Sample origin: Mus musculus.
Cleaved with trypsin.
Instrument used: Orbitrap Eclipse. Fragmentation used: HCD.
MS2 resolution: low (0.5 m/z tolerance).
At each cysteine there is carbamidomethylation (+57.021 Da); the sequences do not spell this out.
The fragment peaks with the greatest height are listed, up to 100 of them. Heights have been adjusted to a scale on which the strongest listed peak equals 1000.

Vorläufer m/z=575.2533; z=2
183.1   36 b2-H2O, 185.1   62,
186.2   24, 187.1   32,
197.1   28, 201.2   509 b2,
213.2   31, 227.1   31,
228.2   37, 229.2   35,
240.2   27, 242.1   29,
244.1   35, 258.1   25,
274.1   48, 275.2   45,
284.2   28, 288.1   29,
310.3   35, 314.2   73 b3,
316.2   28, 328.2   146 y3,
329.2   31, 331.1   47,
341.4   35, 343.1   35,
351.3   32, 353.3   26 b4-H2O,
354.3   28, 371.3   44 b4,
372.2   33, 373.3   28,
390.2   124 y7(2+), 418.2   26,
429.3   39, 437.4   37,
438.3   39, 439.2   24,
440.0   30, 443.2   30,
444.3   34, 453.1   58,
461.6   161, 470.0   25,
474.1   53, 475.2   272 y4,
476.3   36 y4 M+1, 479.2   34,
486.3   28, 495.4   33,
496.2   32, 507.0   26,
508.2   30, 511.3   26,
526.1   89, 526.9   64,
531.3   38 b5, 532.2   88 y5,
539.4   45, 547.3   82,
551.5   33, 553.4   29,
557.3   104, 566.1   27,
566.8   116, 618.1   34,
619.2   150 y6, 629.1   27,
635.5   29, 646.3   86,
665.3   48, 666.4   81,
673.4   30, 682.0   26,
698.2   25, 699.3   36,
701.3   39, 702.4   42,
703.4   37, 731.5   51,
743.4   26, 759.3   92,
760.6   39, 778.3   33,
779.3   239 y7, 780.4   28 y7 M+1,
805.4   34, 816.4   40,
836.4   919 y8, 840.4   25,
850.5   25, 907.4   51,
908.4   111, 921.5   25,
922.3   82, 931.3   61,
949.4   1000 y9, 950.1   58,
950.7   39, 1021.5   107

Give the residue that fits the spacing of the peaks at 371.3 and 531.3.
Measured gap 160.0 versus residue mass 160.0: a match to cysteine (C) with carbamidomethylation.

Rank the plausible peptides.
{"TVIGCSGFHGD": "99%"}

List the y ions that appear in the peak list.
y3, y4, y5, y6, y7, y8 and y9.

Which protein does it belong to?
Proteasome subunit beta type-1 (Psmb1, O09061), residues 77 to 87.

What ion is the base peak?
Identity of m/z 949.4: y9 - the last 9 residues (IGCSGFHGD), charge 1+.

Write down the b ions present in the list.
b2, b3, b4 and b5.